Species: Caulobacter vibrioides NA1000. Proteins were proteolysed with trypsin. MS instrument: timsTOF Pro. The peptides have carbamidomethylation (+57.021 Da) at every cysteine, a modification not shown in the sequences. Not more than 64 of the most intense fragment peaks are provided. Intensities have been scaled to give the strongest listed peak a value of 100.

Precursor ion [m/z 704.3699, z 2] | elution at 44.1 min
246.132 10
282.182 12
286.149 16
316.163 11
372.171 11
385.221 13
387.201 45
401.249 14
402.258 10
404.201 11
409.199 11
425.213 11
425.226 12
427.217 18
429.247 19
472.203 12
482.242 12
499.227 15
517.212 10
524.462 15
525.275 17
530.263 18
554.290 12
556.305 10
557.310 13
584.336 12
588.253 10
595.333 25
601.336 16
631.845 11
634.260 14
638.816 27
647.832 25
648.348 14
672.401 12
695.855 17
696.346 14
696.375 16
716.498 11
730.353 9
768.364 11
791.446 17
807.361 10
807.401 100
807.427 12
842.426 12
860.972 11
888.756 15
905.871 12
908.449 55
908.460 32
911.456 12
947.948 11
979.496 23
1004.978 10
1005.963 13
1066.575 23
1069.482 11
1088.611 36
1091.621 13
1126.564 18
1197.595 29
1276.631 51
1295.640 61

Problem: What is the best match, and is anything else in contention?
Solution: LPAFATPDLGFMK
Confidence: very strong
Other possibilities: nothing close

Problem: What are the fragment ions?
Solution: b3 at 282.182, int(PAFA) at 387.201, y7++ at 404.201, y3 at 425.226, b4 at 429.247, y4 at 482.242, int(PDLGF) at 530.263, y5 at 595.333, b6 at 601.336, y12-H2O++ at 638.816, y12++ at 647.832, precursor-NH3++ at 695.855, y7 at 807.401, y8 at 908.460, y9 at 979.496, y10 at 1126.564, y11 at 1197.595, y12-H2O at 1276.631

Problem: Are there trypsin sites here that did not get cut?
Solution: No.

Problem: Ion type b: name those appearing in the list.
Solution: b3, b4 and b6.